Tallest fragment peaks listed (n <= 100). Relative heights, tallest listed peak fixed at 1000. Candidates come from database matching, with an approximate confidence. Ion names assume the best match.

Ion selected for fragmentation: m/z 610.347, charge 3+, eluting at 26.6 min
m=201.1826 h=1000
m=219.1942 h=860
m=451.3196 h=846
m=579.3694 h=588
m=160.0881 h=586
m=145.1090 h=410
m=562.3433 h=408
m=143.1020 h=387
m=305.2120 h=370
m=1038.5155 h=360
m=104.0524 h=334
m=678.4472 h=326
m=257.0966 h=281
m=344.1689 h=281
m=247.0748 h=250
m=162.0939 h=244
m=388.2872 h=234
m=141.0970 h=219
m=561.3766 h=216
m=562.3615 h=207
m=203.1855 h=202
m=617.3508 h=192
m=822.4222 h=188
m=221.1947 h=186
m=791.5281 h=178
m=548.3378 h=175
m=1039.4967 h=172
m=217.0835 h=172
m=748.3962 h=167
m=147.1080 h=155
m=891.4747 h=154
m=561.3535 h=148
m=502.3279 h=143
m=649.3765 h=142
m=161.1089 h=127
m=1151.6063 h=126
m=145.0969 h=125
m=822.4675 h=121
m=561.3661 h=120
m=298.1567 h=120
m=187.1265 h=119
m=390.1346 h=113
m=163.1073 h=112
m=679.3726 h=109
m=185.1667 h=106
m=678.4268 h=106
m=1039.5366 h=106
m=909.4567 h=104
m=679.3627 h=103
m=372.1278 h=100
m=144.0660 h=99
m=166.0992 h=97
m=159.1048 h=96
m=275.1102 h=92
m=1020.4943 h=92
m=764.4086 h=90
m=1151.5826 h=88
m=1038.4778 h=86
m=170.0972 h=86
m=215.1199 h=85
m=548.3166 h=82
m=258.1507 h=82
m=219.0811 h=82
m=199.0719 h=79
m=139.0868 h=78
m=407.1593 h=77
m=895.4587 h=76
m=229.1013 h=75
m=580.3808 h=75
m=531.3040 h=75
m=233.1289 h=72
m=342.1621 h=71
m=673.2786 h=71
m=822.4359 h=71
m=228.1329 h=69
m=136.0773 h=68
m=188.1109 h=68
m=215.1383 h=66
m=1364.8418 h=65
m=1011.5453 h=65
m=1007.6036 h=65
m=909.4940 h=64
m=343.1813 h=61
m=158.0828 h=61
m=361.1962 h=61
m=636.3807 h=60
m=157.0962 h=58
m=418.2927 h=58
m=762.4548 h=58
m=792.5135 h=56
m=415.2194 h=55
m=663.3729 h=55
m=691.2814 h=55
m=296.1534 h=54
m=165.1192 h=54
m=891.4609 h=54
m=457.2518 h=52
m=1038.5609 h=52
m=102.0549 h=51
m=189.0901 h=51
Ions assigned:
mz,ion
451.3196,y1 +K[+304.2054]
579.3694,y2 +Q
678.4472,y3 +V
791.5281,y4 +L
1007.6036,y6 +SE
144.0660,b1 +[+42.0106]-T
275.1102,b2 +M
390.1346,b3 +D
822.4359,b4 +K[+304.2054]
909.4567,b5 +S
1038.5155,b6 +E
1151.5826,b7 +L
561.3661,y2-H2O
562.3433,y2-NH3
257.0966,b2-H2O
372.1278,b3-H2O
891.4609,b5-H2O
1020.4943,b6-H2O
679.3726,internal MDK[+304.2054]
764.4086,internal DK[+304.2054]SE
102.0549,imm E
104.0524,imm M
305.2120,cleaved tag
First choice: [+42.0106]-TMDK[+304.2054]SELVQK[+304.2054] (firm, 99%)
Calculated mass: 1828.0226 Da; Cleavages seen: 9 of 9; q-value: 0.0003; From protein: 14-3-3 protein beta/alpha (Ywhab, Q9CQV8); Position in protein: 2-11; Taxon: Mus musculus; Measured neutral mass: 1828.019 Da

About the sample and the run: Sample species: Mus musculus. Conditions of this sample: material: cultured fibroblast cells; time: 24 h treatment; medium: DMEM with 10% fetal bovine serum; mixed in run: normal NIH-3T3 and Ras-transformed NIH-3T3 cells treated with vehicle (DMSO), geldanamycin, PU-H71 or pochoxime A. Proteins were digested with trypsin. Instrument | TripleTOF 5600.